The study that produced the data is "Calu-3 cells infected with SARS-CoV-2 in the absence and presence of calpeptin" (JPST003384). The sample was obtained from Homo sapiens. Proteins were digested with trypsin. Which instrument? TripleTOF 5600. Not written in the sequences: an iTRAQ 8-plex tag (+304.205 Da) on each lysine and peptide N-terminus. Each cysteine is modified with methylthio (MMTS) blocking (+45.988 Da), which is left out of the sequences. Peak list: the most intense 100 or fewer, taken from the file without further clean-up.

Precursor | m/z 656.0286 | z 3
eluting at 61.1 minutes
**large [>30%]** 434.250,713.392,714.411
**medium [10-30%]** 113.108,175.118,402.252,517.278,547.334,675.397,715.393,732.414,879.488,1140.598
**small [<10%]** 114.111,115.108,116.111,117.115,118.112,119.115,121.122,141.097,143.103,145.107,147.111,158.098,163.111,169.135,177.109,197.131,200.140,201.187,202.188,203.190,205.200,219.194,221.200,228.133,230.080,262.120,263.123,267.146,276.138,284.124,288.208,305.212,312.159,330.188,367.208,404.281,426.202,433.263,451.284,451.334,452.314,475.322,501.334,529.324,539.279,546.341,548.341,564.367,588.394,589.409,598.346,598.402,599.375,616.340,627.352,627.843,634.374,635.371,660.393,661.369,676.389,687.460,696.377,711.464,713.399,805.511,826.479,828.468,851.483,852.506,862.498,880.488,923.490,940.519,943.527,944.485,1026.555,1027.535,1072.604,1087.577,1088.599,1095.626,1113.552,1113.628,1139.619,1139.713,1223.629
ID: EIQGFFNIPVDNLR - 99%
Modifications: only the fixed ones; Chemical formula: C83[13C]7H140N23[15N]O25; Error: +0.7 ppm; Explained intensity: 69%; Bonds covered: 13 of 13; Organism: Homo sapiens; Neutral mass: 1965.064 Da
What each peak is: 713.392 -> y6+ | 434.250 -> b1+ | 714.411 -> b4-H2O+ | 879.488 -> b5+ | 732.414 -> b4+ | 1140.598 -> b7+ | 547.334 -> b2+ | 517.278 -> y4+ | 675.397 -> b3+ | 402.252 -> y3+ | 175.118 -> y1+ | 113.108 -> tag reporter | 715.393 -> b4-NH3+ | 115.108 -> tag reporter | 616.340 -> y5+ | 940.519 -> y8+ | 121.122 -> tag reporter | 116.111 -> tag reporter | 262.120 -> internal-FN | 118.112 -> tag reporter | 117.115 -> tag reporter | 305.212 -> cleaved tag | 696.377 -> y6-NH3+ | 1026.555 -> b6+ | 826.479 -> y7+ | 114.111 -> tag reporter | 539.279 -> internal-PVDNL | 288.208 -> y2+ | 200.140 -> internal-NI-CO | 880.488 -> b5+ iso1 | 1087.577 -> y9+ | 119.115 -> tag reporter | 263.123 -> internal-FN iso1 | 228.133 -> internal-NI | 923.490 -> y8-NH3+ | 529.324 -> b2-H2O+ | 548.341 -> b2+ iso1